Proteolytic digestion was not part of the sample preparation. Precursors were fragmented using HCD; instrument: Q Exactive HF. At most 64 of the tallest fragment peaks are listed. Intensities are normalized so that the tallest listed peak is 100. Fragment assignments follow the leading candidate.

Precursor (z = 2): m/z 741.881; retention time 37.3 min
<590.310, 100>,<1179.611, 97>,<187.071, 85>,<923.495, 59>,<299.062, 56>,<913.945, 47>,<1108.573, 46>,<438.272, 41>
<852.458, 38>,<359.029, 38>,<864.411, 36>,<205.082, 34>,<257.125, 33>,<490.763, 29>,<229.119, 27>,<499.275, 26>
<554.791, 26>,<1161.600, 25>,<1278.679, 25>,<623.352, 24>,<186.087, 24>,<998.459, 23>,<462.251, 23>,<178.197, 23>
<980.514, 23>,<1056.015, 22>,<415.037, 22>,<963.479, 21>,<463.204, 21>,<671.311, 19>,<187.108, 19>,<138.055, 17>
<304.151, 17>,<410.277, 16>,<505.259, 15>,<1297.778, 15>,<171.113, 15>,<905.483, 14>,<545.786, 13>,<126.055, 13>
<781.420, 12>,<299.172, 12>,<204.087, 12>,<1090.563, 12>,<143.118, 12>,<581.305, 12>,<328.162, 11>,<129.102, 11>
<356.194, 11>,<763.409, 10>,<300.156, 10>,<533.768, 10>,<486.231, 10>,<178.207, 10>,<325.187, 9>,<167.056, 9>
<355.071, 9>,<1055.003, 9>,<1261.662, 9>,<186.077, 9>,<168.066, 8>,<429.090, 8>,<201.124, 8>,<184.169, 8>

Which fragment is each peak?
ion	m/z
y2 +EG	205.082
y3 +V	304.151
b2 +IG	171.113
b4 +PG	325.187
b5 +I	438.272
b7 +GQ	623.352
b9 +GT	781.420
b10 +A	852.458
b11 +A	923.495
b12 +G	980.514
b13 +Q	1108.573
b14 +A	1179.611
b15 +V	1278.679
y2-18	187.071
b9-18	763.409
b11-18	905.483
b13-18	1090.563
b14-18	1161.600
b15-17	1261.662
a2	143.118
a5	410.277
internal GQ	186.087
internal VE-28	201.124
internal VE	229.119
internal AGQ	257.125
internal IGQ	299.172
internal AVE	300.156
internal AAGQ	328.162
internal GIGQ	356.194

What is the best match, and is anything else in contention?
IGPGIGQGTAAGQAVEG
Est. probability: 0.99

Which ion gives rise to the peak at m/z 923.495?
For m/z 923.495, the assignment is b11: the first 11 residues (IGPGIGQGTAA), charge 1+.

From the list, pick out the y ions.
y2 and y3.